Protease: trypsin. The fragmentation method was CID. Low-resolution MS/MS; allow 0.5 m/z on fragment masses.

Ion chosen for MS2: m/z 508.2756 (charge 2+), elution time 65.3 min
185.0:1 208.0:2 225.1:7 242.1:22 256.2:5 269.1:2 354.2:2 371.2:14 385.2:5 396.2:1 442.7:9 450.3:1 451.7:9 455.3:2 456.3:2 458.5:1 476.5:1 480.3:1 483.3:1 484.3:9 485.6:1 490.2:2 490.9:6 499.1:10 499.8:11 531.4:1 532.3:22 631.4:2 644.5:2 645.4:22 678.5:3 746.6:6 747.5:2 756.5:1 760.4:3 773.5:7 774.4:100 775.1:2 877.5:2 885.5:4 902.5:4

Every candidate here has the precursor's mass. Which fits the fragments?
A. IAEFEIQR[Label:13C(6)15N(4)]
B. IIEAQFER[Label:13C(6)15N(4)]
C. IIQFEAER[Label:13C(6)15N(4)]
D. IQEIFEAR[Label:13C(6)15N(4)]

IQEIFEAR[Label:13C(6)15N(4)], listed as D.

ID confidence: 0.99
Peak annotations: b2-NH3 at 225.1, b2 at 242.1, y2 at 256.2, b3-NH3 at 354.2, b3 at 371.2, y3 at 385.2, y7-H2O++ at 442.7, y7++ at 451.7, a4 at 456.3, b4 at 484.3, prec-H2O++ at 499.1, y4 at 532.3, b5 at 631.4, y5 at 645.4, b6 at 760.4, y6 at 774.4, y7-NH3 at 885.5, y7 at 902.5